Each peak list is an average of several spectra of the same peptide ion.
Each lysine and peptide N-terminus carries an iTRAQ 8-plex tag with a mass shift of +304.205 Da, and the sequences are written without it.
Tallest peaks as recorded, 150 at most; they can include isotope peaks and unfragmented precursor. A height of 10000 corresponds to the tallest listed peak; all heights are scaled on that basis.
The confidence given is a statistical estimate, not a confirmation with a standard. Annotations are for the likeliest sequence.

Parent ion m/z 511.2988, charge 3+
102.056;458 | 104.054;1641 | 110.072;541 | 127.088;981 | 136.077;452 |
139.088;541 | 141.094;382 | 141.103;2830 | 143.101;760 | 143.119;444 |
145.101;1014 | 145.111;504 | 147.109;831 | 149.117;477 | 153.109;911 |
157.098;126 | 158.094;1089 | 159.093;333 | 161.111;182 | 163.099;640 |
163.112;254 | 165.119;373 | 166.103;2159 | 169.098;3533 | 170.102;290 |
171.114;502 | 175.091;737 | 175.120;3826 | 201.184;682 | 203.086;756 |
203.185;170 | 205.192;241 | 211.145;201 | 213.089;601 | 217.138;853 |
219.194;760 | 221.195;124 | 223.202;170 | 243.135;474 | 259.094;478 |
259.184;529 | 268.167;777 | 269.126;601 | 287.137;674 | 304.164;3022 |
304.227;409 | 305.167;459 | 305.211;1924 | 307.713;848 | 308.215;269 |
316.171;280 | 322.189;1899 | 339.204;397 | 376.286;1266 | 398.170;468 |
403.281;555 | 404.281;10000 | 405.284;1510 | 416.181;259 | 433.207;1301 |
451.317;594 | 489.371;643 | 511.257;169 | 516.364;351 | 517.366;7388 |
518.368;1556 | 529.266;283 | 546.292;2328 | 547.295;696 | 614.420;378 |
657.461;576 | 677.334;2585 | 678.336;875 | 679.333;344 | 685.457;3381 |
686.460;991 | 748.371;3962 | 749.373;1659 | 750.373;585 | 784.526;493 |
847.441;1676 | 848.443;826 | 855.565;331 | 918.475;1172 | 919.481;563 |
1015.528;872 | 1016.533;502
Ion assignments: y1+ +R 175.120, y2+ +E 304.164, y3+ +E 433.207, y4+ +L 546.292, y5+ +M 677.334, y6+ +A 748.371, y7+ +V 847.441, y8+ +A 918.475, y9+ +P 1015.528, b1+ +V 404.281, b2+ +L 517.366, b3+ +P 614.420, b4+ +A 685.457, b5+ +V 784.526, b6+ +A 855.565, y1-NH3+ 158.094, y2-NH3+ 287.137, y3-NH3+ 416.181, y4-NH3+ 529.266, a1+ 376.286, a2+ 489.371, a4+ 657.461, int. PA-CO 141.103, int. AV-CO 143.119, int. PA 169.098, int. AV 171.114, int. AM-CO 175.091, int. AM 203.086, int. LP 211.145, int. LE 243.135, int. EE 259.094, int. PAV 268.167, int. AML 316.171, int. PAVA 339.204, imm E 102.056, imm M 104.054, cleaved tag 305.211, y1-NH3+ 13C 159.093, int. PA 13C 170.102, y2+ 13C 305.167, b1+ 13C 405.284, b2+ 13C 518.368, y4+ 13C 547.295, y5+ 13C 678.336, y5+ 13C2 679.333, b4+ 13C 686.460, y6+ 13C 749.373, y6+ 13C2 750.373, y7+ 13C 848.443, y8+ 13C 919.481, y9+ 13C 1016.533
Sequence: VLPAVAMLEER
Assignment confidence: 99%
Not ruled out: none close
Modified residues: only the fixed ones
Molecular formula: C61[13C]7H118N17[15N]O19S
Calculated mass: 1530.8747 Da
Species: Escherichia coli

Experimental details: The sample comes from Escherichia coli. For these spectra the fragmentation method was HCD.